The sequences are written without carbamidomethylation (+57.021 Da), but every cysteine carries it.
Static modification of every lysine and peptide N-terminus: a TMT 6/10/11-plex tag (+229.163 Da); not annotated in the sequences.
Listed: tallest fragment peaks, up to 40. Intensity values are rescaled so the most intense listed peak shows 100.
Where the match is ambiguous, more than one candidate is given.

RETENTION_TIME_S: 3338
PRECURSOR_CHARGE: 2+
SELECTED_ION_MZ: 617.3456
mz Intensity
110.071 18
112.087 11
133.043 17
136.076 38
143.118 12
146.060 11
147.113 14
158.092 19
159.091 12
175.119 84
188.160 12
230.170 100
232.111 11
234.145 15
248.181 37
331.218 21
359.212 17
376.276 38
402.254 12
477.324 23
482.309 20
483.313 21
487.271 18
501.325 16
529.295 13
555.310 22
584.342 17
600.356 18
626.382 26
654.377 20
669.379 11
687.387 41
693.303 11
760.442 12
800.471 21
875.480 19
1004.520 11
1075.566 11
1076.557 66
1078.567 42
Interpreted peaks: [(175.119, "y1 +R"), (875.480, "y7"), (359.212, "b1 +E"), (487.271, "b2 +Q"), (600.356, "b3 +L"), (687.387, "b4 +S"), (800.471, "b5 +I"), (158.092, "y1-NH3"), (529.295, "y4-H2O"), (669.379, "b4-H2O"), (331.218, "a1"), (112.087, "Imm-R-NH3"), (133.043, "Imm-C(cam)"), (230.170, "tag ion")]
Proposed sequence: EQLSICVR [high]
Calculated monoisotopic mass: 1232.6750 Da
Precursor mass error: +1.3 ppm
Bond coverage: 6 of 7
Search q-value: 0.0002
Precursor neutral mass: 1232.677 Da
Stretches of unproven order: C6-V7

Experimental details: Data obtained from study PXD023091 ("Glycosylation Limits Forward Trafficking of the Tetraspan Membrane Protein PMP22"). Sample source (organism): Homo sapiens. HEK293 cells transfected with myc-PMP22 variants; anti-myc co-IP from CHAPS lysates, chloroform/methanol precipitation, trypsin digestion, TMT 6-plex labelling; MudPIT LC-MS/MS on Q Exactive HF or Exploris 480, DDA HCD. Sample details: strain: HEK293; material: cell lysate; treatment: anti-myc co-immunoprecipitation (PMP22 bait); extract: anti-myc immunoprecipitate; method: TMT 6-plex, MudPIT LC-MS/MS. Peptides were generated by digestion with trypsin. The fragments were produced by HCD.